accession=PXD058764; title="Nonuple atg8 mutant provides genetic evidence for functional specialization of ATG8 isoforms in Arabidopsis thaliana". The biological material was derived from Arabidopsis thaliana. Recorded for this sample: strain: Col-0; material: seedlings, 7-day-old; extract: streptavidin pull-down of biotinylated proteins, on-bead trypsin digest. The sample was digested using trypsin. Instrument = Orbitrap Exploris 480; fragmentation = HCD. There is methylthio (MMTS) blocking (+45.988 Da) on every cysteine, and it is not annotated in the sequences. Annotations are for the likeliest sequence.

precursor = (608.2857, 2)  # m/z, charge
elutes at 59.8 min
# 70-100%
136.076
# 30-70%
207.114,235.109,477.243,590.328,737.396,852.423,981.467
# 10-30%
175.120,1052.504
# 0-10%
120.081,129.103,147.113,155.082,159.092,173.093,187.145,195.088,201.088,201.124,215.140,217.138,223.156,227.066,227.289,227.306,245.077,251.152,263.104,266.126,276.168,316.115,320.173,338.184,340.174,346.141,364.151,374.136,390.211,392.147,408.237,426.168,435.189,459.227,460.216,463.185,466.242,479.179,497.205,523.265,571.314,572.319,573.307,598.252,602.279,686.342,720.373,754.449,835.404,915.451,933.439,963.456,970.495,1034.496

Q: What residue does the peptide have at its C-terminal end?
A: R, arginine.

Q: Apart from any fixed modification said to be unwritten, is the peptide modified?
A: Negative.

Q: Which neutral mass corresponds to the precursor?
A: Subtract 1.00728 from the m/z and multiply the result by 2: 1214.557 Da.

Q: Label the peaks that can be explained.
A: y1 = 175.120, y2 = 276.168, y3 = 390.211, y4 = 477.243, y5 = 590.328, y6 = 737.396, y7 = 852.423, y8 = 981.467, y9 = 1052.504, b2 = 235.109, b3 = 364.151, b4 = 479.179, y4-NH3 = 460.216, y5-H2O = 572.319, y5-NH3 = 573.307, y6-NH3 = 720.373, y7-NH3 = 835.404, y8-H2O = 963.456, y9-H2O = 1034.496, b3-H2O = 346.141, a2 = 207.114, internal AE-CO = 173.093, internal AE = 201.088, internal IS = 201.124, internal ED-H2O = 227.066, internal ED = 245.077, internal DF = 263.104, internal AED = 316.115, internal EDF-H2O = 374.136, internal EDF = 392.147, internal AEDF = 463.185, Imm-F = 120.081, Imm-Y = 136.076

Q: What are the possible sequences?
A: {"YAEDFISNTR": 0.99}

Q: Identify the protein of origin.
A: Alcohol dehydrogenase-like 1 (At1g22430, Q9SK86), residues 123 to 132; the same sequence is also encoded elsewhere (other genes: 1).

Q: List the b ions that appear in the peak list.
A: b2, b3 and b4.